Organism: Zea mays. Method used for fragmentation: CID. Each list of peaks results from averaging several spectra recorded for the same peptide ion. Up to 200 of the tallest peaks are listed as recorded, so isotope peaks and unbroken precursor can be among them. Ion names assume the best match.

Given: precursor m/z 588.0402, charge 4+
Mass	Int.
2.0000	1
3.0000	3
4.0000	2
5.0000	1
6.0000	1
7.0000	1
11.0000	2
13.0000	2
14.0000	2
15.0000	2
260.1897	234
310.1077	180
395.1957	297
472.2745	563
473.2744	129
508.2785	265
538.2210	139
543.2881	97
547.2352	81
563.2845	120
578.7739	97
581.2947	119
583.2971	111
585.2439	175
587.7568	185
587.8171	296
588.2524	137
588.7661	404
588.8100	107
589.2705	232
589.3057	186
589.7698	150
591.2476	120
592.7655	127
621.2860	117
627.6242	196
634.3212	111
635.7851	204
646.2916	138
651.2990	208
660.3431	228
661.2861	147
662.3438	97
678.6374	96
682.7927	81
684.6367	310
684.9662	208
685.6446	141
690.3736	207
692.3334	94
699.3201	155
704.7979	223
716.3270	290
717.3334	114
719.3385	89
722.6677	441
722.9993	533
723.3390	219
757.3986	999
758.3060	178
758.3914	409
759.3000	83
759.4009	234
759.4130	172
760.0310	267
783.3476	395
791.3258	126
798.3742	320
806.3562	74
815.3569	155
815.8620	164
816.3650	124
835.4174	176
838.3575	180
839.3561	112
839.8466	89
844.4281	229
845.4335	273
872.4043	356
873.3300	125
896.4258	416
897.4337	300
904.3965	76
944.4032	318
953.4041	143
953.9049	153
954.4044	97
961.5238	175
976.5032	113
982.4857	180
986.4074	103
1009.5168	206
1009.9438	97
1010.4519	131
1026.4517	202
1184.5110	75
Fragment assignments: y(2)+ +LK (260.1897); y(4)+ +PD (472.2745); y(6)+ +ST (660.3431); y(7)+ +P (757.3986); y(8)+ +S (844.4281); y(11)+++ +SDH (395.1957); y(12)++ +S (635.7851); y(13)++ +L (692.3334); y(15)++ +DM (815.3569); y(18)+++ +GHI (646.2916); y(19)++ +D (1026.4517); y(19)+++ (684.6367); y(21)+++ +LL (760.0310); b(8)+ (835.4174); y(15)-H2O++ (806.3562); int(DGH) (310.1077); y(4)+ isotope (473.2744); y(19)+++ isotope (684.9662); y(7)+ isotope (758.3914); y(7)+ 2nd isotope (759.4009); y(15)++ isotope (815.8620); y(15)++ 2nd isotope (816.3650)
First choice: ALLDGHIDMLSSDHSPSTPDLK
Estimated probability: 99%
PTMs: none | Molecular formula: C100H161N27O36S | Calculated monoisotopic mass: 2348.1318 Da | Share of listed intensity explained: 33% | Cleavages seen: 13 of 21 | Order not shown by the fragments: G5-I7, S12-H14, S17-T18, P19-D20, L21-K22